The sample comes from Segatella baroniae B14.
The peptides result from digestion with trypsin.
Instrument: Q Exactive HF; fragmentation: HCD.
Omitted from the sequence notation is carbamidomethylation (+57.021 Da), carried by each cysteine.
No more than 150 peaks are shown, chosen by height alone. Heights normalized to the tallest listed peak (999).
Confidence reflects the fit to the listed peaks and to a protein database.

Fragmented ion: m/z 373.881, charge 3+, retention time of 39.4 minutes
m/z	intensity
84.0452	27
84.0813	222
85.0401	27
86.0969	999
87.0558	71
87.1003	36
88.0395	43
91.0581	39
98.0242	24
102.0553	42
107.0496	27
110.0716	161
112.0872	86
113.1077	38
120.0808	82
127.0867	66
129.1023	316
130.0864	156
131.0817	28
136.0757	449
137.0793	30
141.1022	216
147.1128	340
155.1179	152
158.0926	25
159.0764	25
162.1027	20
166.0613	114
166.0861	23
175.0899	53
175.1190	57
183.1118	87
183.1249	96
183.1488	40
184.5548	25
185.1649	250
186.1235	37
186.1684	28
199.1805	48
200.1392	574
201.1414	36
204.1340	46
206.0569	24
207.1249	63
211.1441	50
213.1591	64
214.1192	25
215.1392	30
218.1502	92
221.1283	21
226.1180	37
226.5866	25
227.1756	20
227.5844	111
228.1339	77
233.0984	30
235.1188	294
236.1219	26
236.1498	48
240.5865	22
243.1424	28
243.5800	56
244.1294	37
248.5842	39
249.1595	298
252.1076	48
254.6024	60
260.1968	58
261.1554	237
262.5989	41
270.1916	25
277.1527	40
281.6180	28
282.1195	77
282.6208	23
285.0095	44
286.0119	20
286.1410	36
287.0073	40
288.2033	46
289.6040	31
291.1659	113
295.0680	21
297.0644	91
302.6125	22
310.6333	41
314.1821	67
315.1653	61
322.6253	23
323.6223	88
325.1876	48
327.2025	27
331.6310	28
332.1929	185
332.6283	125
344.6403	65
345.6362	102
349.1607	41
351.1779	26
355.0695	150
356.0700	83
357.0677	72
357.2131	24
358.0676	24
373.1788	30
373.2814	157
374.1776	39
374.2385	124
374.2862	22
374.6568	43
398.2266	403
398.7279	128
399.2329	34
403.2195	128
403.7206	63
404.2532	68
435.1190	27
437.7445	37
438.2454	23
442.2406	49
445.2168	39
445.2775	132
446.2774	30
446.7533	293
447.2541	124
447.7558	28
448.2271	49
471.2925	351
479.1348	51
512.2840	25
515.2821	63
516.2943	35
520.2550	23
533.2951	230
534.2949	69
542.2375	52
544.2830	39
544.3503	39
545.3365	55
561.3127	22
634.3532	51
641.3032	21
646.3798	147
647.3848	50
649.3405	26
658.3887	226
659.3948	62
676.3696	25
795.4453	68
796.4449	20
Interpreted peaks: 147.11 y1, 218.15 y2, 332.19 y3, 445.28 y4, 544.35 y5, 658.39 y6, 795.45 y7, 398.23 y7 2+, 446.75 y8 2+, 228.13 b2, 325.19 b3, 129.10 y1-H2O, 130.09 y1-NH3, 314.18 y3-H2O, 315.17 y3-NH3, 445.22 b4-NH3, 87.06 a1, 200.14 a2, 327.20 internal NVL, 349.16 internal PHN, 351.18 internal HNV, 448.23 internal PHNV, 561.31 internal PHNVL, 84.08 imm. K-NH3, 86.10 imm. L/I, 110.07 imm. H, 87.10 imm. L/I isotope, 201.14 a2 isotope, 398.73 y7 2+ isotope, 399.23 y7 2+ 2nd isotope, 446.28 y4 isotope, 447.25 y8 2+ isotope, 447.76 y8 2+ 2nd isotope, 659.39 y6 isotope, 796.44 y7 isotope
Suggested sequence: NIPHNVLNAK (very strong, 99%)
Chemical formula: C49H82N16O14
Calculated mass: 1118.6196 Da
Bonds covered: 8 of 9
Observed mass: 1118.621 Da
Stretches of unproven order: N1-I2
Another precursor seems to contribute: VLELSGK (2+, m/z 373.23): 204.13 y2, 213.16 b2, 291.17 y3, 404.25 y4, 533.30 y5, 646.38 y6